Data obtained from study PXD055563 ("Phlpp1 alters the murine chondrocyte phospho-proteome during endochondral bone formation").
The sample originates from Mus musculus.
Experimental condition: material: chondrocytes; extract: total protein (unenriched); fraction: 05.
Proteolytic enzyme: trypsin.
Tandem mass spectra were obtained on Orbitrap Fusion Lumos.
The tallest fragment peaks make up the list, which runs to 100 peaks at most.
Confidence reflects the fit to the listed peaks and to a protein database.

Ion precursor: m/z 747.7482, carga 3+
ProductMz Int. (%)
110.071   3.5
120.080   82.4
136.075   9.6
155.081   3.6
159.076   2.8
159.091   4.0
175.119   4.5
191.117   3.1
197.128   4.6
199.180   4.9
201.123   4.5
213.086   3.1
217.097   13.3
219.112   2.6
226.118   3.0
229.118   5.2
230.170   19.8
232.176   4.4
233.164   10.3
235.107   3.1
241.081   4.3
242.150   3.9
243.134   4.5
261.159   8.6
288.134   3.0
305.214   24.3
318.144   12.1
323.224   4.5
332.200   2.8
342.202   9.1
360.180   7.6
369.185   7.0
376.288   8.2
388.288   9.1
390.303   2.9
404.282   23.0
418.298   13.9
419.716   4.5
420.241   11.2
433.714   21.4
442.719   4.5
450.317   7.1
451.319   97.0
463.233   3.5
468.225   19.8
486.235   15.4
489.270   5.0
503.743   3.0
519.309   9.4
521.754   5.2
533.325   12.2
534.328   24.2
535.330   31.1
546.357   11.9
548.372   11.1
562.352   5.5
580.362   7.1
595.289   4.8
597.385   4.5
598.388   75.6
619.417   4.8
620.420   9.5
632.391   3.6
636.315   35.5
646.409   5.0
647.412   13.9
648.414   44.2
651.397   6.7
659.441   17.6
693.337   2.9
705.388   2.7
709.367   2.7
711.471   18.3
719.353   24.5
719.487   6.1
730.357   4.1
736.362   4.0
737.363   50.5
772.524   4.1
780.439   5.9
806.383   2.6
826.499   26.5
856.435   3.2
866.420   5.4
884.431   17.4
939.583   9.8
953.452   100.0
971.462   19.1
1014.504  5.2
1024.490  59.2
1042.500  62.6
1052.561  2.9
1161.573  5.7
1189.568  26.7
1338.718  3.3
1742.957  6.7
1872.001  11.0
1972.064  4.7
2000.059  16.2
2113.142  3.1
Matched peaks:
| m/z | ion |
|---|---|
| 953.452 | b6-H2O |
| 451.319 | y1 |
| 120.080 | imm(F) |
| 598.388 | y2 |
| 1042.500 | b7 |
| 1024.490 | b7-H2O |
| 737.363 | b4 |
| 636.315 | b3 |
| 1189.568 | b8 |
| 826.499 | y4 |
| 719.353 | b4-H2O |
| 305.214 | whole tag |
| 971.462 | b6 |
| 711.471 | y3 |
| 884.431 | b5 |
| 217.097 | int(FS-H2O) |
| 420.241 | b1 |
| 233.164 | int(FL-CO) |
| 939.583 | y5 |
| 342.202 | int(LLD) |
| 261.159 | int(FL) |
| 1161.573 | a8 |
| 866.420 | b5-H2O |
| 229.118 | int(LD) |
| 1014.504 | a7 |
| 489.270 | int(FLLD) |
| 201.123 | int(LD-CO) |
| 856.435 | a5 |
| 191.117 | int(AF-CO) |
| 235.107 | int(FS) |
| 159.076 | int(SA) |
| 709.367 | a4 |
| 219.112 | int(AF) |
Possible identities:
- [+304.2071]-DSETFSAFLLDLFK[+304.2071]	almost certain
Mods: a TMTpro tag on the N-terminus and a TMTpro tag on K14; Chemical formula: C93[13C]14H163N17[15N]4O30; Theoretical neutral mass: 2240.2226 Da; Error: +0.1 ppm; Intensity explained: 60%; Bonds covered: 12 of 13; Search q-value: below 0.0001; Protein match: Transient receptor potential cation channel subfamily V member 4 (Trpv4, Q9EPK8); Residues: 662-675